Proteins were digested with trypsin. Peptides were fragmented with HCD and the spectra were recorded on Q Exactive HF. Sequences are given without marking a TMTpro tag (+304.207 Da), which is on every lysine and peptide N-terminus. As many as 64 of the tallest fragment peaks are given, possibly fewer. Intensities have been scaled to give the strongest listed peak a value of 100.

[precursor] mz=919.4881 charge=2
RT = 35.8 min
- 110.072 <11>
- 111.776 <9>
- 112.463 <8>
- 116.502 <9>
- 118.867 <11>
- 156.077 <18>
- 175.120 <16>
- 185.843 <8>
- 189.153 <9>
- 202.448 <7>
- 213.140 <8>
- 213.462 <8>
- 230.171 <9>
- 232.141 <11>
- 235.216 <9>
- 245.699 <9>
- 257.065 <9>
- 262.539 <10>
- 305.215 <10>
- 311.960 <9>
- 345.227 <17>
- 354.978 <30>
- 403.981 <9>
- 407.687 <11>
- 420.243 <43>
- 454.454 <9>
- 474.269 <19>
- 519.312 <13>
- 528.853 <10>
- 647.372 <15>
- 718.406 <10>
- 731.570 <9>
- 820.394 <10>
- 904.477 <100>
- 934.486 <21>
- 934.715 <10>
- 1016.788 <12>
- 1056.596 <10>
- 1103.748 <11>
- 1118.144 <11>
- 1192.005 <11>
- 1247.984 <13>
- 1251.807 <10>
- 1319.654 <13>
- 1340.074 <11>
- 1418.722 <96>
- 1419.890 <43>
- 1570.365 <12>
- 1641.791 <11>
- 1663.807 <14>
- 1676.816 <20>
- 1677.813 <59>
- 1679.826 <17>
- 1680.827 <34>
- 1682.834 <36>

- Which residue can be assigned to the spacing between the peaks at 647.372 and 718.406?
  The step is 71.034; alanine (A) has residue mass 71.037 and matches it.

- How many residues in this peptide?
  14 residues.

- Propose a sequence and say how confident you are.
  DVQATDTSIEELGR (prob. 99%)

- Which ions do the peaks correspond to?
  y_1 (175.120), y_2 (232.141), cleaved tag (305.215), y_3 (345.227), b_1 (420.243), y_4 (474.269), b_2 (519.312), b_3 (647.372), b_4 (718.406), y_8 (904.477), b_6 (934.486), y_12 (1319.654), y_13 (1418.722)

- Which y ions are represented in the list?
  y1, y2, y3, y4, y8, y12 and y13.